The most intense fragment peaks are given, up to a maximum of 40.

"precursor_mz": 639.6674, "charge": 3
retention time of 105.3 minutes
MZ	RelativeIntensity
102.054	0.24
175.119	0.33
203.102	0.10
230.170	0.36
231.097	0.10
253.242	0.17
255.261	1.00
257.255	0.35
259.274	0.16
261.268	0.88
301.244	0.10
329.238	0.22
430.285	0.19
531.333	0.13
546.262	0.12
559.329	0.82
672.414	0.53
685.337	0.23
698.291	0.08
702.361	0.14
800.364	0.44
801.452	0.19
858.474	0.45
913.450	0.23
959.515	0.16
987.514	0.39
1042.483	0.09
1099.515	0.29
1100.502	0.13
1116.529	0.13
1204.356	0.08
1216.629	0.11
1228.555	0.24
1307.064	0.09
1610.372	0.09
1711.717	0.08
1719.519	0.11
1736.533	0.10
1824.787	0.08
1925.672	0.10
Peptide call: [+229.1629]-VTELEGELDNEQRR [99%]
Modifications: a TMT 6/10/11-plex tag on the N-terminus | Formula: C76[13C]4H134N23[15N]O30 | Precursor mass error: +0.1 ppm | Bonds covered: 9 of 13 | Protein's organism: Mytilus galloprovincialis
Explained peaks: b3 (559.329); b4 (672.414); b6 (858.474); y6-NH3 (800.364); b7 (987.514); tag ion (230.170); y1 (175.119); y9-NH3 (1099.515); imm. E (102.054); y10-NH3 (1228.555); y5-NH3 (685.337); y7-NH3 (913.450); b1 (329.238); b5 (801.452); b2 (430.285); y5 (702.361); y9 (1116.529); a3 (531.333); internal TE (231.097); a1 (301.244); internal TE-CO (203.102); y8-NH3 (1042.483)

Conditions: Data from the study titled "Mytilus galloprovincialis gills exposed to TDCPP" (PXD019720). The sample was obtained from Mytilus galloprovincialis. Experimental condition: run type: fraction series; material: gills; mixed conditions: control, solvent control (acetone) and TDCPP 10 µg/L at 7 and 28 days; extract: high pH reversed-phase peptide fraction; fraction: fraction 1. For digestion, trypsin was used. Source instrument: LTQ Orbitrap Elite.